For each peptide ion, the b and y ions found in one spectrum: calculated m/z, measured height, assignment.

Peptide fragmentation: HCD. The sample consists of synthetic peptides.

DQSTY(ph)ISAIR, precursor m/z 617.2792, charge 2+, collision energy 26
175.119 ... 8% (y1)
244.093 ... 63% (b2)
288.203 ... 5% (y2)
331.125 ... 10% (b3)
359.240 ... 8% (y3)
446.272 ... 19% (y4)
452.220 ... 6% (y7++)
495.736 ... 22% (y8++)
559.356 ... 22% (y5)
559.766 ... 3% (y9++)
675.202 ... 2% (b5)
802.386 ... 28% (y6)
903.434 ... 37% (y7)
990.466 ... 100% (y8)

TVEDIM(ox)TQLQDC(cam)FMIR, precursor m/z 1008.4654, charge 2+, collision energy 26
175.119 ... 41% (y1)
201.123 ... 24% (b2)
288.203 ... 24% (y2)
330.166 ... 18% (b3)
419.243 ... 18% (y3)
445.193 ... 65% (b4)
558.277 ... 24% (b5)
566.312 ... 18% (y4)
726.343 ... 41% (y5)
841.370 ... 65% (y6)
908.407 ... 18% (y14++)
934.419 ... 12% (b8)
969.428 ... 76% (y7)
1047.503 ... 12% (b9)
1082.512 ... 100% (y8)
1175.561 ... 18% (b10)
1210.571 ... 41% (y9)
1311.618 ... 76% (y10)
1458.654 ... 53% (y11)

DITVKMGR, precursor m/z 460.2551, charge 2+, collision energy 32
175.119 ... 48% (y1)
229.118 ... 37% (b2)
232.140 ... 20% (y2)
246.142 ... 6% (y4++)
295.676 ... 6% (y5++)
330.166 ... 26% (b3)
346.200 ... 67% (y6++)
363.181 ... 38% (y3)
373.199 ... 2% (b7++)
402.742 ... 17% (y7++)
491.276 ... 100% (y4)
590.344 ... 57% (y5)
691.392 ... 88% (y6)

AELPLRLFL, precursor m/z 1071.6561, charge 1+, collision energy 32
201.087 ... 5% (b2)
314.171 ... 6% (b3)
411.224 ... 6% (b4)
680.409 ... 26% (b6)
758.492 ... 21% (y6)
793.493 ... 8% (b7)
871.576 ... 100% (y7)
940.561 ... 12% (b8)

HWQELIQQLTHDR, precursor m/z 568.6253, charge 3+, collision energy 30
175.119 ... 21% (y1)
214.106 ... 3% (y3++)
264.630 ... 11% (y4++)
290.146 ... 8% (y2)
291.127 ... 7% (b4++)
321.172 ... 7% (y5++)
324.146 ... 28% (b2)
347.669 ... 12% (b5++)
385.201 ... 2% (y6++)
404.211 ... 8% (b6++)
427.205 ... 23% (y3)
449.230 ... 8% (y7++)
452.204 ... 6% (b3)
468.240 ... 3% (b7++)
505.773 ... 9% (y8++)
528.253 ... 71% (y4)
532.270 ... 6% (b8++)
581.247 ... 50% (b4)
626.836 ... 5% (y10++)
641.337 ... 57% (y5)
690.865 ... 16% (y11++)
694.331 ... 100% (b5)
707.865 ... 2% (b11++)
769.395 ... 54% (y6)
783.905 ... 20% (y12++)
807.415 ... 57% (b6)
897.454 ... 43% (y7)
935.473 ... 17% (b7)
1010.538 ... 9% (y8)
1063.532 ... 15% (b8)
1252.664 ... 6% (y10)

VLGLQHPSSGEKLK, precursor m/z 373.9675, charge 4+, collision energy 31
147.113 ... 19% (y1)
213.160 ... 13% (b2)
259.171 ... 2% (y4++)
260.197 ... 15% (y2)
270.181 ... 2% (b3)
287.682 ... 1% (y5++)
331.198 ... 2% (y6++)
374.714 ... 2% (y7++)
388.292 ... 11% (y3)
408.563 ... 4% (y11+++)
423.240 ... 26% (y8++)
427.570 ... 2% (y12+++)
491.769 ... 24% (y9++)
517.334 ... 2% (y4)
555.799 ... 7% (y10++)
574.356 ... 9% (y5)
612.341 ... 5% (y11++)
640.852 ... 37% (y12++)
661.388 ... 14% (y6)
748.420 ... 19% (y7)
845.473 ... 100% (y8)
982.532 ... 6% (y9)

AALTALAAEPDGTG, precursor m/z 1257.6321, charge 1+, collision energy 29
143.081 ... 2% (b2)
256.166 ... 10% (b3)
349.135 ... 2% (y4)
357.213 ... 27% (b4)
428.250 ... 69% (b5)
446.188 ... 100% (y5)
541.334 ... 60% (b6)
575.231 ... 18% (y6)
612.372 ... 68% (b7)
646.268 ... 5% (y7)
683.409 ... 51% (b8)
717.305 ... 8% (y8)
812.451 ... 29% (b9)
830.389 ... 5% (y9)
901.426 ... 1% (y10)
1182.600 ... 2% (b13)

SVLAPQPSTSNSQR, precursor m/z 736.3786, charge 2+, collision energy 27
187.108 ... 17% (b2)
300.192 ... 53% (b3)
371.229 ... 23% (b4)
438.712 ... 5% (y8++)
468.282 ... 1% (b5)
502.741 ... 1% (y9++)
551.268 ... 72% (y10++)
586.786 ... 22% (y11++)
591.284 ... 2% (y5)
596.340 ... 3% (b6)
643.328 ... 3% (y12++)
692.332 ... 2% (y6)
779.364 ... 2% (y7)
876.417 ... 68% (y8)
1004.476 ... 5% (y9)
1101.528 ... 100% (y10)
1172.565 ... 10% (y11)
1285.650 ... 3% (y12)

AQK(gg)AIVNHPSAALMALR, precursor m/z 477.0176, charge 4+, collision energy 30
175.119 ... 21% (y1)
180.124 ... 1% (y3++)
200.103 ... 14% (b2)
245.644 ... 7% (y4++)
288.203 ... 19% (y2)
302.186 ... 2% (y5++)
313.685 ... 1% (b5++)
359.240 ... 84% (y3)
442.241 ... 16% (b3)
465.265 ... 4% (y9++)
488.770 ... 5% (b8++)
490.281 ... 100% (y4)
513.278 ... 8% (b4)
580.812 ... 7% (b10++)
590.816 ... 3% (y11++)
603.365 ... 14% (y5)
616.331 ... 21% (b11++)
626.362 ... 7% (b5)
640.351 ... 5% (y12++)
651.849 ... 42% (b12++)
696.893 ... 3% (y13++)
708.391 ... 10% (b13++)
725.430 ... 3% (b6)
732.411 ... 4% (y14++)
832.471 ... 2% (y8)
839.473 ... 2% (b7)
929.524 ... 10% (y9)
976.532 ... 6% (b8)